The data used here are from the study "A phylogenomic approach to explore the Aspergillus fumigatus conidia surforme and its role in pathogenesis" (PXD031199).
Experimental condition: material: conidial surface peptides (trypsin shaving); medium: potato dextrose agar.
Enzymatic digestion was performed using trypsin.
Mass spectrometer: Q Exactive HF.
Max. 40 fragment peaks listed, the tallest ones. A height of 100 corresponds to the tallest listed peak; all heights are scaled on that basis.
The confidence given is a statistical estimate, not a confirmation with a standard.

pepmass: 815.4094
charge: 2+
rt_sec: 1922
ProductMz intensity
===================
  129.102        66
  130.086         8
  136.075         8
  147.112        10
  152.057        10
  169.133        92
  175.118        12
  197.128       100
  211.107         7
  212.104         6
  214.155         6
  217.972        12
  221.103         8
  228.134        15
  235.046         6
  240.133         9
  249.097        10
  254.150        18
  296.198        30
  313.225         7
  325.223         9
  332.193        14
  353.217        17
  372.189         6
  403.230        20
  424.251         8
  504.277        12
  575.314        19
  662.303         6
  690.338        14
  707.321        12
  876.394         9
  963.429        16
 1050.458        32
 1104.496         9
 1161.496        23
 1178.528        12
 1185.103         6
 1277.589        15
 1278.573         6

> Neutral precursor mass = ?
The calculation (m/z − 1.00728) × 2 returns 1628.804 Da.

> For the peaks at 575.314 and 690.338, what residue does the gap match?
A gap of 115.024 fits aspartate (D), residue mass 115.027.

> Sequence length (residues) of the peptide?
Residues: 17.

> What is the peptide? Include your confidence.
1) GVPVVQSSADDATAGQK [99%]

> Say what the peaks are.
  129.102 a2
  130.086 y1-NH3
  147.112 y1
  169.133 internal VP-CO
  197.128 internal VP
  228.134 internal VQ
  254.150 b3
  296.198 internal VPV
  325.223 a4
  332.193 y3
  353.217 b4
  403.230 y4
  424.251 internal PVVQ
  504.277 y5
  575.314 y6
  690.338 y7
  876.394 y9
  963.429 y10
  1050.458 y11
  1161.496 y12-NH3
  1178.528 y12
  1277.589 y13

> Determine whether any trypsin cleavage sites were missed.
No, none.

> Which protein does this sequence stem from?
La protein homolog (CNMCM8927_003781, A0AAN5YTS0, Aspergillus lentulus), residues 363 to 379; it is shared, with other genes numbering 1.

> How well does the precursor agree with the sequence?
The expected m/z is 815.4076, making the error +2.2 ppm.